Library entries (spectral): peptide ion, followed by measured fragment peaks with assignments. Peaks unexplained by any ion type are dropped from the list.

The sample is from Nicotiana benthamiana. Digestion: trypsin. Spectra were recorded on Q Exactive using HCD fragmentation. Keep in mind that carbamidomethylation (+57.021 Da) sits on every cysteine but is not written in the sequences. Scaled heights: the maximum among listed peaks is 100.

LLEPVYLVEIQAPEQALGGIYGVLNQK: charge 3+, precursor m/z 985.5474
169.13=7 <PV-CO internal>
197.13=9 <PV internal>
199.11=5 <EP-CO internal>
199.18=24 <a2>
200.10=6 <QA internal>
227.10=17 <EP internal>
227.18=32 <b2>
228.13=4 <LN internal>
229.12=5 <VE internal>
242.15=9 <IQ internal>
243.11=5 <NQ internal>
243.13=5 <LE internal>
258.14=8 <y2-NH3>
275.17=9 <y2>
277.15=4 <YL internal>
313.19=6 <IQA internal>
342.20=5 <LVE internal>
353.18=6 <EIQ-H2O internal>
355.16=45 <PEQ internal>
356.22=16 <b3>
360.19=16 <PVY internal>
371.19=5 <EIQ internal>
372.19=10 <y3-NH3>
389.21=41 <y3>
426.20=34 <QAPE internal>
442.23=7 <EIQA internal>
473.28=18 <PVYL internal>
485.27=7 <y4-NH3>
502.30=32 <y4>
524.35=5 <a5>
539.28=13 <PEQAL internal>
552.34=10 <b5>
572.34=18 <PVYLV internal>
596.31=5 <PEQALG internal>
601.37=9 <y5>
658.39=39 <y6>
701.39=26 <PVYLVE internal>
715.40=25 <b6>
785.42=8 <y15-NH3++>
793.93=20 <y15++>
804.43=6 <y7-NH3>
821.45=56 <y7>
828.49=21 <b7>
927.56=30 <b8>
934.53=12 <y8>
991.56=35 <y9>
1031.55=7 <y10-NH3>
1048.58=100 <y10>
1056.60=25 <b9>
1161.66=37 <y11>
1169.67=11 <b10>
1232.70=21 <y12>
1297.73=10 <b11>
1360.75=6 <y13>
1368.78=17 <b12>
1569.82=6 <y15-NH3>
1586.85=36 <y15>
1657.90=10 <y16>
How sure: secure

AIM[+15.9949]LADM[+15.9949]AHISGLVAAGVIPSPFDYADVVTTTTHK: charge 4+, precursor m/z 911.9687
157.10=9 <GV internal>
157.13=18 <a2>
171.11=7 <GL internal>
185.09=14 <PS internal>
185.13=8 <b2>
201.12=10 <IS internal>
217.13=9 <PF-CO internal>
228.13=21 <AGV internal>
245.13=7 <PF internal>
299.17=20 <VAAG internal>
332.16=27 <b3>
341.22=9 <GLVA internal>
360.16=12 <PFD internal>
445.25=8 <b4>
516.29=7 <b5>
544.24=17 <PSPFD internal>
587.32=11 <y5>
613.30=11 <b6-H2O>
622.30=21 <b12++>
678.84=20 <b13++>
679.34=23 <b13++ iso1>
688.36=23 <y6>
728.37=24 <b14++>
763.89=16 <b15++>
764.39=22 <b15++ iso1>
787.43=13 <y7>
789.39=7 <y14-NH3++>
797.89=62 <y14++>
827.92=21 <b17++>
841.41=19 <y15++>
881.43=16 <y16-NH3++>
886.50=11 <y8>
889.93=100 <y16++>
946.47=33 <y17++>
1001.53=18 <y9>
1002.54=18 <y9 iso1>
1072.56=27 <y10>
1217.63=55 <y11-H2O>
1235.64=13 <y11>
1243.59=8 <b12>
1350.65=19 <y12>
1356.65=19 <b13>
1594.76=27 <y14>
1681.81=10 <y15>
1778.86=48 <y16>
How sure: probable

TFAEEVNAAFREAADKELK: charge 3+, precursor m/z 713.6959
221.13=100 <a2>
249.12=33 <b2>
260.20=8 <y2>
320.16=10 <b3>
330.13=5 <AEE internal>
371.23=5 <y3-H2O>
389.24=3 <y3>
517.33=11 <y4>
674.86=3 <y12++>
731.89=10 <y13++>
781.42=18 <y14++>
836.93=6 <y15-H2O++>
845.94=24 <y15++>
901.46=3 <y16-H2O++>
901.96=4 <y16-H2O++ iso1>
903.48=7 <y8>
910.46=32 <y16++>
936.98=6 <y17-H2O++>
937.48=8 <y17-H2O++ iso1>
945.98=86 <y17++>
How sure: secure

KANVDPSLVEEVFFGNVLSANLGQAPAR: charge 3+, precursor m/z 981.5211
173.13=7 <SL-CO internal>
175.12=30 <y1>
198.12=7 <b4-H2O++>
201.12=7 <SL internal>
259.09=8 <EE internal>
271.14=6 <GNV internal>
319.14=8 <FGN internal>
343.21=44 <y3>
413.25=9 <b4>
414.25=30 <y4>
527.28=10 <b10++>
528.28=24 <b5>
591.80=23 <b11++>
599.33=38 <y6>
641.34=15 <b12++>
712.40=12 <y7>
825.45=17 <b8>
826.45=34 <y8>
897.49=32 <y9>
923.47=28 <b17++>
924.50=23 <b9>
984.52=79 <y10>
1053.55=11 <b10>
1097.60=100 <y11>
1196.67=11 <y12>
1281.66=36 <b12>
1310.71=8 <y13>
1311.71=10 <y13 iso1>
1350.71=6 <y14-NH3>
1363.67=7 <y26-NH3++>
1367.75=26 <y14>
1428.73=17 <b13>
1514.80=13 <y15>
1575.81=8 <b14>
1661.86=7 <y16>
How sure: secure

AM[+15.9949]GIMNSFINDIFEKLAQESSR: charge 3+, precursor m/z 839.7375
155.08=32 <b2-CH4SO>
171.11=12 <GI internal>
175.12=23 <y1>
200.14=8 <IN-CO internal>
201.12=9 <DI-CO internal>
212.10=8 <b3-CH4SO>
219.08=72 <b2>
228.13=13 <IN internal>
229.12=10 <DI internal>
246.09=8 <MN internal>
262.15=12 <y2>
276.10=75 <b3>
318.15=9 <M[+15.9949]GI internal>
343.16=9 <IND internal>
349.18=19 <y3>
361.19=54 <a4>
389.19=26 <b4>
478.22=13 <y4>
490.23=8 <FIND internal>
606.28=23 <y5>
654.35=11 <y11++>
677.32=53 <y6>
768.89=25 <y13++>
790.40=55 <y7>
818.41=22 <parent-CH4SO+++>
825.43=27 <y14++>
898.96=25 <y15++>
899.46=35 <y15++ iso1>
917.45=11 <b9-CH4SO>
918.49=26 <y8>
933.48=11 <y16-H2O++>
942.47=48 <y16++>
999.50=49 <y17++>
1047.53=26 <y9>
1056.49=23 <y18-NH3++>
1065.01=100 <y18++>
1121.55=20 <y19++>
1141.56=14 <y20-NH3++>
1150.07=67 <y20++>
1194.61=63 <y10>
1307.69=23 <y11>
1422.71=10 <y12>
1519.73=9 <y13-NH3>
1536.76=37 <y13>
1649.84=11 <y14>
How sure: probable

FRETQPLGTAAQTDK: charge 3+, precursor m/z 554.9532
159.08=4 <GT internal>
171.11=4 <LG internal>
183.15=21 <PL-CO internal>
189.09=2 <TD-CO internal>
200.10=3 <AQ internal>
211.14=6 <PL internal>
212.10=6 <TQ-H2O internal>
217.08=3 <TD internal>
226.12=5 <QP internal>
230.11=4 <TQ internal>
246.13=3 <y4++>
258.63=2 <b4-H2O++>
287.15=3 <b2-NH3>
304.18=4 <b2>
322.66=6 <b5-H2O++>
323.16=2 <b5-NH3++>
331.67=14 <b5++>
363.19=10 <y3>
371.19=4 <b6-H2O++>
371.68=4 <b6-NH3++>
380.19=14 <b6++>
387.19=4 <y8-H2O++>
433.22=2 <b3>
473.24=4 <y4-H2O>
474.22=6 <y4-NH3>
491.24=8 <y4>
492.26=3 <y10-H2O++>
501.27=5 <y10++>
516.26=4 <b4-H2O>
534.27=8 <b4>
551.29=10 <b10++>
562.28=16 <y5>
633.32=15 <y6>
634.33=16 <a5>
644.32=3 <b5-H2O>
645.30=4 <b5-NH3>
662.33=100 <b5>
734.37=19 <y7>
773.38=21 <y8-H2O>
791.39=68 <y8>
844.47=4 <a7>
872.46=6 <b7>
886.46=6 <y9-H2O>
904.47=9 <y9>
929.49=5 <b8>
983.52=4 <y10-H2O>
1001.52=9 <y10>
How sure: secure